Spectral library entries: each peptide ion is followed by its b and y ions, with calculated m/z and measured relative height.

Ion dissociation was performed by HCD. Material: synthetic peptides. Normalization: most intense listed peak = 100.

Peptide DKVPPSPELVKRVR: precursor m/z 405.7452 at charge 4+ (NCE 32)
(175.1190) 11 "y1"
(244.1292) 9 "b2"
(269.1552) 2 "b5++"
(274.1874) 2 "y2"
(312.6712) 1 "b6++"
(329.2296) 4 "y5++"
(332.8819) 21 "y8+++"
(343.1976) 25 "b3"
(385.7716) 26 "y6++"
(426.5945) 4 "y11+++"
(440.2504) 39 "b4"
(450.2929) 28 "y7++"
(498.8193) 100 "y8++"
(537.3031) 2 "b5"
(542.3353) 19 "y9++"
(558.3834) 2 "y4"
(590.8617) 11 "y10++"
(624.3351) 2 "b6"
(639.3881) 1 "y11++"
(657.4518) 2 "y5"
(770.5359) 1 "y6"
(899.5785) 1 "y7"

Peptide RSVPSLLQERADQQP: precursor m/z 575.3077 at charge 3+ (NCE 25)
(116.0706) 45 "y1"
(244.1292) 2 "y2"
(320.6925) 2 "b6++"
(343.2088) 2 "b3"
(377.2345) 7 "b7++"
(441.2638) 2 "b8++"
(527.2936) 7 "b5"
(583.8356) 5 "b10++"
(619.3542) 6 "b11++"
(640.3777) 28 "b6"
(676.8677) 22 "b12++"
(740.8914) 51 "y13++"
(753.4617) 6 "b7"
(804.9263) 100 "b14++"
(843.3955) 2 "y7"
(971.4541) 2 "y8"

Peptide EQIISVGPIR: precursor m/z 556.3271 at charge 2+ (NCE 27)
(175.1190) 3 "y1"
(258.1085) 39 "b2"
(371.1925) 19 "b3"
(371.2345) 2 "y7++"
(385.2558) 7 "y3"
(427.7766) 2 "y8++"
(442.2773) 47 "y4"
(484.2766) 3 "b4"
(541.3456) 22 "y5"
(628.3777) 100 "y6"
(741.4617) 58 "y7"
(854.5458) 34 "y8"

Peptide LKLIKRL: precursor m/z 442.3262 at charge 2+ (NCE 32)
(132.1019) 2 "y1"
(242.1863) 12 "b2"
(288.2030) 2 "y2"
(321.7367) 4 "y5++"
(355.2704) 7 "b3"
(385.7842) 36 "y6++"
(416.2980) 15 "y3"
(529.3820) 46 "y4"
(642.4661) 100 "y5"
(770.5611) 9 "y6"

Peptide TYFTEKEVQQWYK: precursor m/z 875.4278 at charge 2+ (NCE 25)
(265.1183) 33 "b2"
(310.1761) 33 "y2"
(743.3723) 100 "y11++"
(980.4836) 33 "y7"
(1108.5786) 33 "y8"

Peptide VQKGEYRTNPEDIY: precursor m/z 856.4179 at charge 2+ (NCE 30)
(182.0812) 5 "y1"
(228.1343) 45 "b2"
(295.1652) 7 "y2"
(538.7778) 5 "b9++"
(636.2875) 19 "y5"
(651.8255) 15 "b11++"
(709.3389) 100 "b12++"
(742.8544) 28 "y12++"
(765.8810) 32 "b13++"
(806.8837) 6 "y13++"
(1007.4792) 5 "y8"
(1076.5483) 27 "b9"
(1170.5426) 14 "y9"
(1299.5852) 7 "y10"
(1356.6067) 34 "y11"
(1417.6707) 18 "b12"
(1484.7015) 25 "y12"

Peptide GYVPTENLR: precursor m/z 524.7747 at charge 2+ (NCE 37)
(175.1190) 6 "y1"
(221.0921) 29 "b2"
(288.2030) 2 "y2"
(320.1605) 2 "b3"
(365.1981) 23 "y6++"
(402.2459) 7 "y3"
(531.2885) 11 "y4"
(632.3362) 30 "y5"
(729.3890) 100 "y6"
(828.4574) 6 "y7"

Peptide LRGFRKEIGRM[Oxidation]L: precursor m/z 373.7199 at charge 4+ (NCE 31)
(132.1019) 8 "y1"
(270.1924) 5 "b2"
(279.1373) 3 "y2"
(296.5118) 23 "b7+++"
(315.6954) 17 "b5++"
(327.2139) 6 "b3"
(334.2065) 8 "b8+++"
(340.1991) 4 "y8+++"
(353.2137) 13 "b9+++"
(379.7428) 68 "b6++"
(405.2474) 100 "b10+++"
(444.2641) 63 "b7++"
(454.2592) 8 "b11+++"
(460.2627) 8 "y11+++"
(474.2823) 4 "b4"
(492.2599) 41 "y4"
(529.3169) 8 "b9++"
(630.3834) 3 "b5"

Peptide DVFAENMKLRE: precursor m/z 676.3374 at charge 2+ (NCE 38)
(148.0604) 7 "y1"
(215.1026) 100 "b2"
(304.1616) 30 "y2"
(338.6942) 2 "y5++"
(362.1711) 41 "b3"
(395.7156) 15 "y6++"
(417.2456) 36 "y3"
(433.2082) 9 "b4"
(460.2369) 10 "y7++"
(495.7555) 23 "y8++"
(545.3406) 38 "y4"
(562.2507) 1 "b5"
(569.2897) 16 "y9++"
(676.3810) 31 "y5"
(790.4240) 78 "y6"
(919.4666) 65 "y7"
(990.5037) 84 "y8"
(1137.5721) 48 "y9"

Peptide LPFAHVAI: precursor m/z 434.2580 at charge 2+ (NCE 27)
(132.1019) 11 "y1"
(203.1390) 17 "y2"
(211.1441) 7 "b2"
(283.6579) 4 "b5++"
(302.2074) 2 "y3"
(329.1896) 1 "y6++"
(333.1921) 11 "b6++"
(368.7107) 10 "b7++"
(377.7159) 100 "y7++"
(439.2664) 6 "y4"
(510.3035) 7 "y5"
(566.3085) 20 "b5"
(657.3719) 17 "y6"
(665.3770) 7 "b6"
(736.4141) 6 "b7"
(754.4246) 27 "y7"